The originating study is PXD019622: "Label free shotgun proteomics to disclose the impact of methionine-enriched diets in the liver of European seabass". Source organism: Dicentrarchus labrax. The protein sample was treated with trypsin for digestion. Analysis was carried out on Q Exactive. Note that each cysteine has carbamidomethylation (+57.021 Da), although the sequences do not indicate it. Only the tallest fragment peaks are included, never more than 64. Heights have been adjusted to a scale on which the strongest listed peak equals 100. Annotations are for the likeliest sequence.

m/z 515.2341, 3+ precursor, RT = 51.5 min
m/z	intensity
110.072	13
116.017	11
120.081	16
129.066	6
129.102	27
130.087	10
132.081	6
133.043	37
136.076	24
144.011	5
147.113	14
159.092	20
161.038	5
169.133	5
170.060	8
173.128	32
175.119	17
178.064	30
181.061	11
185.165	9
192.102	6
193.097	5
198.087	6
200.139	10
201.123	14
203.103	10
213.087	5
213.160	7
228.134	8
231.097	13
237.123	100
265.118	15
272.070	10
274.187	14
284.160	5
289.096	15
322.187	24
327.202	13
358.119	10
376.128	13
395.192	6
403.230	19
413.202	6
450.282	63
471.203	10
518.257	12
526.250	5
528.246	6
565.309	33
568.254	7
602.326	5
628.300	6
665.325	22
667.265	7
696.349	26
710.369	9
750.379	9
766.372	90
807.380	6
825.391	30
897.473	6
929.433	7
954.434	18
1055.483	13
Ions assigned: 147.113 y1 | 450.282 y3 | 565.309 y4 | 696.349 y5 | 825.391 y6 | 413.202 y6^2 | 954.434 y7 | 1055.483 y8 | 528.246 y8^2 | 628.300 y10^2 | 289.096 b2 | 376.128 b3 | 129.102 y1-18 | 130.087 y1-17 | 807.380 y6-18 | 272.070 b2-17 | 358.119 b3-18 | 471.203 b4-18 | 133.043 a1 | 120.081 immonium F
First choice: CQSLTEEMDFRK
Chance of being right: 0.99
Modifications: only the fixed ones; Formula: C63H102N18O23S2; Bonds covered: 9 of 11; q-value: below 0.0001; Taxon: Dicentrarchus labrax; Precursor neutral mass: 1542.680 Da; Order taken from the database: C1-Q2, F10-R11